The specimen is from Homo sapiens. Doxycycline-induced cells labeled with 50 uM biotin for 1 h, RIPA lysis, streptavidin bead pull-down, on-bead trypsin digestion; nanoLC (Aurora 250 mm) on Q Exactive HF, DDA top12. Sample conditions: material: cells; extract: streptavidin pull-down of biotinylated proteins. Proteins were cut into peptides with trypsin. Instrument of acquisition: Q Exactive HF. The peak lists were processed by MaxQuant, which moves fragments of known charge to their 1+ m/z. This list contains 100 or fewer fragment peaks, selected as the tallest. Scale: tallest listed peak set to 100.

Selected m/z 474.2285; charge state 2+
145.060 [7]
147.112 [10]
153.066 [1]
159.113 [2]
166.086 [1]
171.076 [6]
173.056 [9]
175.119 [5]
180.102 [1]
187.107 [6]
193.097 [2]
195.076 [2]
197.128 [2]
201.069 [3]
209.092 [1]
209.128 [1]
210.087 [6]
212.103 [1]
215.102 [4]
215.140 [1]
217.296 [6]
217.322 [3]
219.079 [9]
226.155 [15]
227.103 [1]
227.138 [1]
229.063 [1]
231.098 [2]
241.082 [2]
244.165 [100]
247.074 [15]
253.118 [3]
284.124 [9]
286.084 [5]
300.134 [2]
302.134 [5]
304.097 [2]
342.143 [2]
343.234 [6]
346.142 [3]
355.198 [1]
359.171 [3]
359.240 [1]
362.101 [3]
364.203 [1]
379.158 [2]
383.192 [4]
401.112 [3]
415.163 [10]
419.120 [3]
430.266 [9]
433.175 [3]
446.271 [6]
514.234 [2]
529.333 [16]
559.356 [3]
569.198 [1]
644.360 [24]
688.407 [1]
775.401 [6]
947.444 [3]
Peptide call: GDMDVSVPK, confident, 99%
Formula: C39H66N10O15S
Calculated mass: 946.4430 Da
Precursor error: -0.6 ppm
Backbone bonds with an ion: 7 of 8
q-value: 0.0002
Observed mass: 946.442 Da
Assignments: {"244.17": "y2+", "644.36": "y6+", "529.33": "y5+", "226.16": "y2-H2O+", "247.07": "int. DM", "147.11": "y1+", "430.27": "y4+", "284.12": "int. DVS-H2O", "173.06": "b2+", "219.08": "int. DM-CO", "145.06": "a2+", "187.11": "int. VS", "775.40": "y7+", "343.23": "y3+", "302.13": "int. DVS", "286.08": "b3-H2O+", "215.10": "int. DV", "362.10": "int. DMD", "947.44": "precursor+", "433.18": "int. MDVS", "346.14": "int. MDV", "419.12": "b4+", "401.11": "b4-H2O+", "159.11": "int. VS-CO", "304.10": "b3+", "197.13": "int. VP", "227.14": "y2-NH3+"}